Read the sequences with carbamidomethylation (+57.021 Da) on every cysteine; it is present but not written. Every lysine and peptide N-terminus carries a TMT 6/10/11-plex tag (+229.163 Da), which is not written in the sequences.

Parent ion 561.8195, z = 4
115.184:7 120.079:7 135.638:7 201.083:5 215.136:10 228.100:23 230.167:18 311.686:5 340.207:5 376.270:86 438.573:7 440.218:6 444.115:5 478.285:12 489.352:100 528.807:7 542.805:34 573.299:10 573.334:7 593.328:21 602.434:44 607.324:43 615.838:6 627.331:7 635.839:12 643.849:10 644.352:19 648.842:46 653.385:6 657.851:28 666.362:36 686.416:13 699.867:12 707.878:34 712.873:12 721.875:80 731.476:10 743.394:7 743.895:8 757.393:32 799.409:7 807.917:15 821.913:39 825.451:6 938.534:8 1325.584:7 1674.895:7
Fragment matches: 376.270 y1 +K; 489.352 y2 +L; 602.434 y3 +L; 731.476 y4 +E; 573.299 b3 +DIN[Deamidated]; 478.285 b6²⁺ +RLL; 542.805 b7²⁺ +E; 607.324 b8²⁺ +E; 657.851 b9²⁺ +T; 721.875 b10²⁺ +Q; 757.393 b11²⁺ +A; 821.913 b12²⁺ +E; 825.451 b5-NH3; 938.534 b6-NH3; 648.842 b9-H2O²⁺; 712.873 b10-H2O²⁺; 201.083 int. AE; 230.167 cleaved tag
Peptide: DIN[Deamidated]RLLEETQAELLK (confidence 0.95)
Mods: deamidation on N3; Chemical formula: C93[13C]8H172N22[15N]2O32; Bond coverage: 10 of 14; Neutral mass: 2243.249 Da

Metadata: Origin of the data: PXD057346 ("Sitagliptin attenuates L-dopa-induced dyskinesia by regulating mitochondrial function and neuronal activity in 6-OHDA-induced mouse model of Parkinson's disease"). Organism: Mus musculus. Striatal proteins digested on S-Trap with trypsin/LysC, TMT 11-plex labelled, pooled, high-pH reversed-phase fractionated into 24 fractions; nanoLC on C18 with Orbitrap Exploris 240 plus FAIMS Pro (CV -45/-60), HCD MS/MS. Sample conditions: run type: fraction series; material: striatum; mixed conditions: vehicle + L-dopa and sitagliptin + L-dopa; fraction: fraction 07. The digest was prepared with trypsin. Acquired on Orbitrap Exploris 240 with HCD.